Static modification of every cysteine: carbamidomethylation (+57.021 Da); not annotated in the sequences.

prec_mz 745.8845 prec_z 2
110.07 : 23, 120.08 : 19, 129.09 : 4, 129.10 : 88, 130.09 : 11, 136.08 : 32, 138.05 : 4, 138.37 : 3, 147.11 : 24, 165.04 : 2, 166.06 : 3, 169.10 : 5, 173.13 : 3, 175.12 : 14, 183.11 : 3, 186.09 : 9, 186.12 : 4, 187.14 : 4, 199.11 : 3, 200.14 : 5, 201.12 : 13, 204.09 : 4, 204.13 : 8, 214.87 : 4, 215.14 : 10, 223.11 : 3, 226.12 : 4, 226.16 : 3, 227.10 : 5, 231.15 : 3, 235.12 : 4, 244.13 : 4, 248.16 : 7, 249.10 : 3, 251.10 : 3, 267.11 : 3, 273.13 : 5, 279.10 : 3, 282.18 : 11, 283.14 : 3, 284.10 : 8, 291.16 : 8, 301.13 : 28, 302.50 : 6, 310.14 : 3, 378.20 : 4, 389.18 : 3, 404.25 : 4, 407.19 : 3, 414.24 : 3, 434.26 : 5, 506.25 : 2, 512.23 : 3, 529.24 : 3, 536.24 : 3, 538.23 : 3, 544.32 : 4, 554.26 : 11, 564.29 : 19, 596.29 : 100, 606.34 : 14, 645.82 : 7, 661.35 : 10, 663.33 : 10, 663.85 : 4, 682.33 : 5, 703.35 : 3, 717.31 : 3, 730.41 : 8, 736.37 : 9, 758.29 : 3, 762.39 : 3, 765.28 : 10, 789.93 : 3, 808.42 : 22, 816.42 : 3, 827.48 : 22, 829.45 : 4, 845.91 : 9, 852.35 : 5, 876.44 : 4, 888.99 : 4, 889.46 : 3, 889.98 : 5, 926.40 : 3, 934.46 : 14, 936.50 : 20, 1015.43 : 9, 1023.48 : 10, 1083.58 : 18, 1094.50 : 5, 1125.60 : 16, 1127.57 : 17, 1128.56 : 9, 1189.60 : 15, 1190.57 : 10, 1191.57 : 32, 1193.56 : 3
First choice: LSVPAM(+15.99)NVNDSVTK (prob. 0.90)
Modifications: oxidation on M6
Calculated mass: 1489.7446 Da
Precursor error: +6.6 ppm
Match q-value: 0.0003
Peak assignments:
596.29 y11(2+)
129.10 y1-18
1191.57 y11
147.11 y1
564.29 y11-64(2+)
1127.57 y11-64
201.12 b2
130.09 y1-17
282.18 b3-18
663.33 y6
1023.48 y9
248.16 y2
645.82 y12(2+)
434.26 y4
1094.50 y10
876.44 y8
173.13 a2
762.39 y7
183.11 b2-18

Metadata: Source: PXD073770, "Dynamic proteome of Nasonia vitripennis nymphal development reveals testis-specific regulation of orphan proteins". Sample species: Nasonia vitripennis. The peptides come from proteins digested with trypsin. The mass spectrometer was Q Exactive HF.